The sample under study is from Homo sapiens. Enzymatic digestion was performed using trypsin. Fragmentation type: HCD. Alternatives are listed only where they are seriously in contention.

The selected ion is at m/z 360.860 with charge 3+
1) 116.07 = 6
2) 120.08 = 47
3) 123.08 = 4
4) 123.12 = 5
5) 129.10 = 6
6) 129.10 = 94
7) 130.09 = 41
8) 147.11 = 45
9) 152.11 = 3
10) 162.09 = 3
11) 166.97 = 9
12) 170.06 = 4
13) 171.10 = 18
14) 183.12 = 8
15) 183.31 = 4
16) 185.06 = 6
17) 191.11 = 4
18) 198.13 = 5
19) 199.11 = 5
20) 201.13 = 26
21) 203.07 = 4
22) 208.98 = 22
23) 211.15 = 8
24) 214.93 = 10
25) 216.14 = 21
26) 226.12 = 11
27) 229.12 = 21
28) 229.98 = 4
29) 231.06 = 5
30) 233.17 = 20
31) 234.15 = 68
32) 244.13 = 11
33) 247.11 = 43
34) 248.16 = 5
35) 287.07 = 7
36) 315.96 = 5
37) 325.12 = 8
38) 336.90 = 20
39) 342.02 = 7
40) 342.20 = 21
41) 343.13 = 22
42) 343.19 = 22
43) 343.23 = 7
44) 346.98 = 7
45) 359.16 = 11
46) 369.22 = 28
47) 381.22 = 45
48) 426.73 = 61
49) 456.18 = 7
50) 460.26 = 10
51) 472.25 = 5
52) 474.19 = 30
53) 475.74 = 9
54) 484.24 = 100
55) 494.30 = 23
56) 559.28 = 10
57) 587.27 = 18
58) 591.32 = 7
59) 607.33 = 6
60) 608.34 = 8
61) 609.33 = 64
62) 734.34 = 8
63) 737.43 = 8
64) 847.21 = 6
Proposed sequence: LDDKDLFSK (0.85)
Calculated monoisotopic mass: 1079.5499 Da
Explained intensity: 67%
Precursor neutral mass: 1079.558 Da
Peak annotations: y_8^2+ (484.24), y_1-H2O (129.10), y_2 (234.15), y_5 (609.33), y_7^2+ (426.73), imm. F (120.08), y_3 (381.22), y_1 (147.11), y_1-NH3 (130.09), DDKD internal (474.19), y_6^2+ (369.22), a_2 (201.13), y_4 (494.30), b_2 (229.12), y_2-H2O (216.14), b_5 (587.27), DDK internal (359.16), DK internal (244.13), a_5 (559.28), y_6 (737.43), y_5-H2O (591.32), DD internal (231.06), DD-CO internal (203.07), y_3^2+ (191.11)